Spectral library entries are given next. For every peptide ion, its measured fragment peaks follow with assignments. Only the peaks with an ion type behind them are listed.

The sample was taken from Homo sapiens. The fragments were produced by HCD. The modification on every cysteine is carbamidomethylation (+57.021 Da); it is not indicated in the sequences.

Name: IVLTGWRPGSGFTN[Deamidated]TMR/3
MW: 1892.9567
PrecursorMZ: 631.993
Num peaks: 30
120.081 4 imm. F
159.092 7 imm. W
175.119 18 y_1
185.165 100 a_2
187.144 7 internal LT-28
205.100 3 internal TM-28
213.160 60 b_2
215.139 8 internal LT
233.094 3 internal TM
244.108 5 internal GW
289.133 5 y_2-17
326.244 4 b_3
390.180 3 y_3-17
400.209 4 internal GWR
407.207 85 y_3
501.259 4 internal TGWR
505.206 3 y_4-17
522.234 12 y_4
612.795 4 y_11^2+
623.283 4 y_5
705.836 6 y_12^2+
734.344 34 y_13^2+
775.865 4 y_14-18^2+
776.367 5 y_14-18^2+ iso1
784.868 46 y_14^2+
832.401 7 y_15-18^2+
832.909 9 y_15-18^2+ iso1
841.410 100 y_15^2+
890.943 21 y_16^2+
1068.479 28 y_10
ID confidence: 0.99

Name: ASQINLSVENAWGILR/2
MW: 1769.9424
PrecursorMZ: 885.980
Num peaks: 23
159.092 15 imm. W
171.113 5 internal GI
173.128 9 internal LS-28
175.119 29 y_1
201.124 13 internal LS
214.156 6 internal QI-28
227.175 9 internal IL
228.135 23 internal IN
242.151 9 internal QI
269.126 18 b_3-18
287.134 28 b_3
288.203 15 y_2
458.309 17 y_4
627.347 15 b_6
644.387 16 y_5
829.471 24 y_7
958.514 43 y_8
1057.579 38 y_9
1144.611 100 y_10
1257.689 30 y_11
1354.714 10 y_12-17
1371.740 62 y_12
1484.818 21 y_13
ID confidence: 0.99

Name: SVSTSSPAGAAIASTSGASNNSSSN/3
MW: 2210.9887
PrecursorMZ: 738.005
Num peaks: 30
133.061 100 y_1
159.113 74 a_2
187.108 73 b_2
203.067 22 y_2-17
220.093 93 y_2
274.140 16 b_3
307.126 19 y_3
357.179 9 b_4-18
394.160 14 y_4
444.210 16 b_5-18
462.220 17 b_5
508.198 7 y_5
531.243 27 b_6-18
549.253 20 b_6
622.242 9 y_6
709.282 31 y_7
780.313 19 y_8
820.315 14 y_9-17
827.402 7 b_10-18
837.336 45 y_9
845.406 18 b_10
898.427 23 b_11-18
916.432 34 b_11
924.363 35 y_10
1011.510 9 b_12-18
1025.416 8 y_11
1029.519 22 b_12
1100.564 8 b_13
1101.575 9 b_13 iso1
1112.456 27 y_12
ID confidence: 0.99